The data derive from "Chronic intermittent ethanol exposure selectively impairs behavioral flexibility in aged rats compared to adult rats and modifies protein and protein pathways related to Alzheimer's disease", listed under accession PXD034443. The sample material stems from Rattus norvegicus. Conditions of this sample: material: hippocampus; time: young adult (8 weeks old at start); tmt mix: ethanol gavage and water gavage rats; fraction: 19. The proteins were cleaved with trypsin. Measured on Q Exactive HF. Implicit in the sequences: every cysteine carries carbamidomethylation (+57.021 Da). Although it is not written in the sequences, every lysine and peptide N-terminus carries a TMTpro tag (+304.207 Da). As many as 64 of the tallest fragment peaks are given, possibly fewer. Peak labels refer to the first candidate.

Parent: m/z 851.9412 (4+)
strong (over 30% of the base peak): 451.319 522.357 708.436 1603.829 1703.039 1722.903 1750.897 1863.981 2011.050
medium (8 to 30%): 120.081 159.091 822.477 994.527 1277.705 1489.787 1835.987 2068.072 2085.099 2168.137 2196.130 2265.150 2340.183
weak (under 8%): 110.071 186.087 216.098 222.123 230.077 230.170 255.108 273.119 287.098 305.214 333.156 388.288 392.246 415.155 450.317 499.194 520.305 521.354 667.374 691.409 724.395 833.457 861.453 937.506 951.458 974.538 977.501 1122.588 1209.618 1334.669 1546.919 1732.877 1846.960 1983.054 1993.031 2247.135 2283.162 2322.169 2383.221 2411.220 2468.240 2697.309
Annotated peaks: 110.07 imm H; 120.08 imm F; 159.09 imm W; 186.09 int GQ; 216.10 int QS; 230.08 int DN; 255.11 int GQS-H2O; 273.12 int GQS; 287.10 int GN[Deamidated]N; 305.21 intact tag; 333.16 int FGQ; 392.25 b1+; 451.32 y1+; 520.31 b3+; 522.36 y2+; 667.37 b4+; 691.41 y3-NH3+; 708.44 y3+; 724.40 b5+; 822.48 y4+; 833.46 a6+; 861.45 b6+; 937.51 y5+; 974.54 b7+; 977.50 y6-NH3+; 994.53 y6+; 1122.59 y8+; 1209.62 y9+; 1277.71 b9+; 1489.79 b11+; 1603.83 b12+; 1722.90 a13+; 1732.88 b13-H2O+; 1750.90 b13+; 1835.99 a14+; 1846.96 b14-NH3+; 1863.98 b14+; 1983.05 a15+; 1993.03 b15-H2O+; 2011.05 b15+; 2068.07 b16+; 2168.14 a17+; 2196.13 b17+; 2265.15 b18-H2O+; 2283.16 b18+; 2322.17 b19-H2O+; 2340.18 b19+; 2383.22 a20+; 2411.22 b20+; 2468.24 b21+; 2697.31 b23+
Hits:
- SGAFGHLFRPDNFIFGQSGAGN[Deamidated]NWAK: moderate, 65%
- SGAFGHLFRPDNFIFGQSGAGNN[Deamidated]WAK: very weak, 30%
Too few site-determining ions to place the modification firmly.
Source protein: Tubulin beta-3 chain (Tubb3, Q4QRB4)
Residues: 78-103
Observed mass: 3403.736 Da